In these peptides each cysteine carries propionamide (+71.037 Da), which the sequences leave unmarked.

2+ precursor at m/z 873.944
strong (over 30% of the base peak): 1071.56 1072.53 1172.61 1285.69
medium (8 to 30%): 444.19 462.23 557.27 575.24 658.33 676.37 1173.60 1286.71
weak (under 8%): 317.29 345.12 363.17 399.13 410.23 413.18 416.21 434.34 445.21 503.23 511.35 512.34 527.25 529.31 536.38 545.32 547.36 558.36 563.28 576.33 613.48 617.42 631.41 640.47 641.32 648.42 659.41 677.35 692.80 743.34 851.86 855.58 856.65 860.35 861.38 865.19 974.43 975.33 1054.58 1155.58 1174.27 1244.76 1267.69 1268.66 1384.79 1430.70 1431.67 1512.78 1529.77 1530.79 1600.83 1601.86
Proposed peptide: GGFTVITPNGGENWVAK - 0.99
Modified residues: none; Monoisotopic mass: 1745.8737 Da; Matched intensity: 89%; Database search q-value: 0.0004; Observed mass: 1745.873 Da; Residues whose order the peaks leave open: G1-F3, P8-N9, G10-E12, N13-W14
Explained peaks: y_3 317.29, b_4-H2O 345.12, b_4 363.17, a_5 434.34, b_5-H2O 444.19, b_5-H2O M+1 445.21, b_5 462.23, y_10-H2O(2+) 527.25, y_10(2+) 536.38, a_6 547.36, b_6-H2O 557.27, b_6-H2O M+1 558.36, b_6 575.24, b_6 M+1 576.33, y_5 617.42, a_7 648.42, b_7-H2O 658.33, b_7-H2O M+1 659.41, b_7 676.37, b_7 M+1 677.35, y_14(2+) 743.34, y_8 860.35, y_8 M+1 861.38, y_10-NH3 1054.58, y_10 1071.56, y_10 M+1 1072.53, y_11 1172.61, y_11 M+1 1173.60, y_12-H2O 1267.69, y_12 1285.69, y_12 M+1 1286.71, y_13 1384.79, b_14 1430.70, b_14 M+1 1431.67, b_15-NH3 1512.78, b_15 1529.77, b_15 M+1 1530.79, b_16 1600.83, b_16 M+1 1601.86

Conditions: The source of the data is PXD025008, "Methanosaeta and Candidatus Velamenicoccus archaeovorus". Experimental condition: run type: fraction series; organism: Methanosaeta and Candidatus Velamenicoccus archaeovorus (enrichment culture); material: cells; medium: methanogenic medium with limonene as carbon source; fraction: gel slice 01. Enzyme: trypsin. The fragmentation method was CID, and the measurements were made on LTQ Orbitrap Velos. Fragment masses are of low resolution, good to about 0.5 m/z.